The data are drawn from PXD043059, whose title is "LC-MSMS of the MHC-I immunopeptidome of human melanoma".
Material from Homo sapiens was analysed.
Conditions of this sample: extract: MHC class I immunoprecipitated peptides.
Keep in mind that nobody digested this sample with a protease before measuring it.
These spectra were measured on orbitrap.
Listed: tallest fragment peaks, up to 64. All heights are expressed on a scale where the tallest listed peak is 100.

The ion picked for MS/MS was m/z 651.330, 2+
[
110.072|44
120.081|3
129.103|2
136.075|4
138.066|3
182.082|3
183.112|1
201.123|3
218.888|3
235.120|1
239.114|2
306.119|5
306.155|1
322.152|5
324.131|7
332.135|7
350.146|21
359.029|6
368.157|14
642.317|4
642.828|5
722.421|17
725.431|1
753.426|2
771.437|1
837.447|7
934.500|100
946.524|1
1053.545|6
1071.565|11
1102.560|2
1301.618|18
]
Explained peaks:
182.082 → y1 +Y
722.421 → y6
837.447 → y7 +D
934.500 → y8 +P
1071.565 → y9 +H
368.157 → b3 +ETH
1053.545 → y9-18
350.146 → b3-18
1102.560 → b10-18
183.112 → int(SL-18)
201.123 → int(SL)
235.120 → int(HP)
239.114 → int(TH)
110.072 → imm(H)
136.075 → imm(Y)
Interpretation: ETHPDSLRAIY 99%
Formula: C57H88N16O19; Bond coverage: 5 of 10; From protein: Nucleoside diphosphate kinase homolog 5 (NME5, P56597); Location: 107-117; Protein's organism: Homo sapiens; Observed mass: 1300.645 Da; Stretches of unproven order: E1-T2, S6-I10